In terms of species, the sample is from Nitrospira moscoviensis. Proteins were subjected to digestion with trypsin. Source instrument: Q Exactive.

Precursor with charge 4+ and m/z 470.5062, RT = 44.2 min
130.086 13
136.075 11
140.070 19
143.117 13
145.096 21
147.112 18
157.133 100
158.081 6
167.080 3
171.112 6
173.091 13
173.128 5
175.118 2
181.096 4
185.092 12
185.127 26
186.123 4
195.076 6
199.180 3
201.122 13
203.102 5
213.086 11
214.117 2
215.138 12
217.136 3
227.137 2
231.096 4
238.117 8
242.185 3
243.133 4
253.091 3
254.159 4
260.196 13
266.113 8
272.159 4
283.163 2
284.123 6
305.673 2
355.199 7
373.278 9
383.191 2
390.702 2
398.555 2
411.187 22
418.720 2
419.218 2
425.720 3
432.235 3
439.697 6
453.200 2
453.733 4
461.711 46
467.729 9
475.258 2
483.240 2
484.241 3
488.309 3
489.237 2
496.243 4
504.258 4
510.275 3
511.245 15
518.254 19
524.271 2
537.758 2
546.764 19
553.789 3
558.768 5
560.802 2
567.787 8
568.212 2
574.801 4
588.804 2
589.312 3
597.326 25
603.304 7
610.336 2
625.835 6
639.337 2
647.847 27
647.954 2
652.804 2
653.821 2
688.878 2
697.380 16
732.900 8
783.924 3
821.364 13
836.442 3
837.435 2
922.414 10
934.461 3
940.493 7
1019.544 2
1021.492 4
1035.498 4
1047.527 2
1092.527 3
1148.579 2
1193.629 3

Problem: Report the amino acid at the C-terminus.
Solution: It is lysine (K).

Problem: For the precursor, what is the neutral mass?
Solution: A neutral mass of 1877.996 Da follows from (m/z − 1.00728) × 4.

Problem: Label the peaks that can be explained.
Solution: 147.112 = y(1) +K, 260.196 = y(2) +I, 373.278 = y(3) +L, 488.309 = y(4) +D, 940.493 = y(8), 1193.629 = y(10) +PR, 597.326 = y(10) 2+, 398.555 = y(10) 3+, 647.847 = y(11) 2+ +T, 432.235 = y(11) 3+, 697.380 = y(12) 2+ +V, 732.900 = y(13) 2+ +A, 185.127 = b(2) +AL, 130.086 = y(1)-NH3, 242.185 = y(2)-H2O, 588.804 = y(10)-NH3 2+, 639.337 = y(11)-NH3 2+, 688.878 = y(12)-NH3 2+, 1019.544 = b(10)-NH3, 510.275 = b(10)-NH3 2+, 157.133 = a(2), 272.159 = int TAV, 568.212 = int PMSHD

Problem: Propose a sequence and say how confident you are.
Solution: ALETAVTPRPMSHDLIK (99%)